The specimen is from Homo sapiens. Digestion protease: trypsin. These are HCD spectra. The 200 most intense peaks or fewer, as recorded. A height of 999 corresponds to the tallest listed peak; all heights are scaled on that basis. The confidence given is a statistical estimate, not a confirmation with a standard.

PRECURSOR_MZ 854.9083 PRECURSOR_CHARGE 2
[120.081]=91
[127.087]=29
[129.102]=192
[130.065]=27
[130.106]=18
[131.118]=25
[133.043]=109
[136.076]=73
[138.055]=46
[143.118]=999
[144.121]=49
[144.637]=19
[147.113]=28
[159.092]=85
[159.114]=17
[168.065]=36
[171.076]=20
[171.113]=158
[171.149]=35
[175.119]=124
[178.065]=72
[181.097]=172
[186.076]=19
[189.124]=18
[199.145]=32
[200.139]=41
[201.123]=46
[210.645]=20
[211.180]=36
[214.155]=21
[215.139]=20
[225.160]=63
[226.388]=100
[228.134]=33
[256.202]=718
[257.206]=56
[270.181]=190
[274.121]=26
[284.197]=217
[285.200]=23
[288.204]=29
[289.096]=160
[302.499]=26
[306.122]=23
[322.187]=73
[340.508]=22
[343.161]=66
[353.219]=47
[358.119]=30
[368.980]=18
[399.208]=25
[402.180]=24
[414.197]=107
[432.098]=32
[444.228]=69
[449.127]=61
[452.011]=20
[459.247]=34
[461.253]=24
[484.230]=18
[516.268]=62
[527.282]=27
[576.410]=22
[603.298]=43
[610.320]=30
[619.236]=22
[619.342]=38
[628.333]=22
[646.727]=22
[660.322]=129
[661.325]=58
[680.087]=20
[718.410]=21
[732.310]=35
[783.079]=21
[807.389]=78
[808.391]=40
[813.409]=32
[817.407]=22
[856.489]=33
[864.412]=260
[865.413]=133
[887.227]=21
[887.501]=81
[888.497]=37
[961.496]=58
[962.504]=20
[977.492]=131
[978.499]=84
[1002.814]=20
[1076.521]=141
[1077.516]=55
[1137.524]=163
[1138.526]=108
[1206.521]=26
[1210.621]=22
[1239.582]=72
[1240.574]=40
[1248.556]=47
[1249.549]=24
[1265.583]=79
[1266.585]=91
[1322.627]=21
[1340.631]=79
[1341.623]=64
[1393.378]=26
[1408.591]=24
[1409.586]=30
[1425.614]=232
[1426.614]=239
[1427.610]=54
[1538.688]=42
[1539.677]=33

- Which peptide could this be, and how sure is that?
  [Carbamidomethyl]-LLC[Carbamidomethyl]QC[Carbamidomethyl]LGFGSGHFR, 90%

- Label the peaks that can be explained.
  m/z 175.119: y(1)
m/z 322.187: y(2)
m/z 459.247: y(3)
m/z 516.268: y(4)
m/z 603.298: y(5)
m/z 660.322: y(6)
m/z 807.389: y(7)
m/z 864.412: y(8)
m/z 977.492: y(9)
m/z 1137.524: y(10)
m/z 1265.583: y(11)
m/z 1425.614: y(12)
m/z 1538.688: y(13)
m/z 171.113: b(1)
m/z 284.197: b(2)
m/z 444.228: b(3)
m/z 732.310: b(5)
m/z 1248.556: y(11)-NH3
m/z 1408.591: y(12)-NH3
m/z 143.118: a(1)
m/z 256.202: a(2)
m/z 274.121: int LC[Carbamidomethyl]
m/z 289.096: int C[Carbamidomethyl]Q
m/z 402.180: int LC[Carbamidomethyl]Q
m/z 449.127: int C[Carbamidomethyl]QC[Carbamidomethyl]
m/z 120.081: Imm-F
m/z 133.043: Imm-C(cam)
m/z 144.121: a(1) M+1
m/z 257.206: a(2) M+1
m/z 285.200: b(2) M+1
m/z 661.325: y(6) M+1
m/z 808.391: y(7) M+1
m/z 865.413: y(8) M+1
m/z 978.499: y(9) M+1
m/z 1138.526: y(10) M+1
m/z 1249.549: y(11)-NH3 M+1
m/z 1266.585: y(11) M+1
m/z 1409.586: y(12)-NH3 M+1
m/z 1426.614: y(12) M+1
m/z 1427.610: y(12) M+2

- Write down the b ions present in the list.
  b1, b2, b3 and b5.